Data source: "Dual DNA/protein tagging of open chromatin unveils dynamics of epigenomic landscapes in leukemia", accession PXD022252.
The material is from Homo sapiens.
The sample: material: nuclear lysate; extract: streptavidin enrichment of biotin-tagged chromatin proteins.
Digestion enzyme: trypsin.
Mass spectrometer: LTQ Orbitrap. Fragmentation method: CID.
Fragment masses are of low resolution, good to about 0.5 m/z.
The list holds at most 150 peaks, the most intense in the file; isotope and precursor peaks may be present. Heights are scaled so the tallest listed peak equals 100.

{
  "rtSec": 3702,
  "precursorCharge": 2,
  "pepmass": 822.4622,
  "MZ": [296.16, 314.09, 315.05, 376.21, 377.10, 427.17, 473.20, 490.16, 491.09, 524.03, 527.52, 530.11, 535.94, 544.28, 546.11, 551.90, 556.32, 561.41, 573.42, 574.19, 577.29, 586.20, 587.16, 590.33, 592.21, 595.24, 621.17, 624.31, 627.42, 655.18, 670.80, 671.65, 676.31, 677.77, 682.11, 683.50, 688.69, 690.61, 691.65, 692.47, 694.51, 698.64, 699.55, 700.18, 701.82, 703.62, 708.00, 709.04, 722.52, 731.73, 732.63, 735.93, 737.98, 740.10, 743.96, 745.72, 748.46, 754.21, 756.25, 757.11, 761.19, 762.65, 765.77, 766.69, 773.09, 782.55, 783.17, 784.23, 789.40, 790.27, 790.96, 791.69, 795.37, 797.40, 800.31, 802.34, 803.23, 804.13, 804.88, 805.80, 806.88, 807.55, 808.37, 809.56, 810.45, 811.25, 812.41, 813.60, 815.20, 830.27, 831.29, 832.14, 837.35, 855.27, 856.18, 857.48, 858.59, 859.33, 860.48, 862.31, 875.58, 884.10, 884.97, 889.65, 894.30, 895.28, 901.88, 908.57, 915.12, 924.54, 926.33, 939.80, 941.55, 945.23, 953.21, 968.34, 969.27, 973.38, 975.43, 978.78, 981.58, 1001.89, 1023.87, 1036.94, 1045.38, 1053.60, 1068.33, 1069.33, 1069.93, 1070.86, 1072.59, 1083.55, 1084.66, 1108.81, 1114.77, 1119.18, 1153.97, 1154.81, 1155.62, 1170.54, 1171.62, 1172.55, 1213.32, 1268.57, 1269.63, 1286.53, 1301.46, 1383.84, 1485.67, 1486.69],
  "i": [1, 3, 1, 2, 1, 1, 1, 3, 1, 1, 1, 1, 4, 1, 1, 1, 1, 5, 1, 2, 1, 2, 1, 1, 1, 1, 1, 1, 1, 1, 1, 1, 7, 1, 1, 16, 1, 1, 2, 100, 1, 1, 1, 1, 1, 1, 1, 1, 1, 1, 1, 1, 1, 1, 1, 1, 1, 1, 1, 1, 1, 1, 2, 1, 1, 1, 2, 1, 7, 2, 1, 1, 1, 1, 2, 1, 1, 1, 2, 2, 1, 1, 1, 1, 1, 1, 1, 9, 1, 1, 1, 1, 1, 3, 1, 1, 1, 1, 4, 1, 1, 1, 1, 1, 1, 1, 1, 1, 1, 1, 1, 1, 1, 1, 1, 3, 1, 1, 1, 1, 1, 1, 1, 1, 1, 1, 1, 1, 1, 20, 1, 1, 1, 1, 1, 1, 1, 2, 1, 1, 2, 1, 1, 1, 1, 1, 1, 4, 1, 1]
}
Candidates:
1. LFPDTPLALDANK(+229.16) 99%
Modifications: a TMT 6/10/11-plex tag on K13 | Formula: C73[13C]4H123N16[15N]O22 | Calculated monoisotopic mass: 1642.9133 Da | Error: -2.1 ppm | Bonds covered: 10 of 12 | Protein match: Interleukin enhancer-binding factor 3 (ILF3, Q12906) | Position in protein: 588-600 | Taxon: Homo sapiens | Residues the ladder does not order: P3-D4, P6-L7
Annotation: 376.21 is y1 | 377.10 is y1 iso1 | 490.16 is y2 | 491.09 is y2 iso1 | 535.94 is y8^2+ | 561.41 is y3 | 574.19 is b5 | 676.31 is y4 | 683.50 is y11-18^2+ | 692.47 is y11^2+ | 765.77 is y12^2+ | 789.40 is y5 | 790.27 is y5 iso1 | 813.60 is p-18^2+ | 855.27 is b8 | 856.18 is b8 iso1 | 860.48 is y6 | 968.34 is b9 | 969.27 is b9 iso1 | 1070.86 is y8 | 1171.62 is y9 | 1172.55 is y9 iso1 | 1383.84 is y11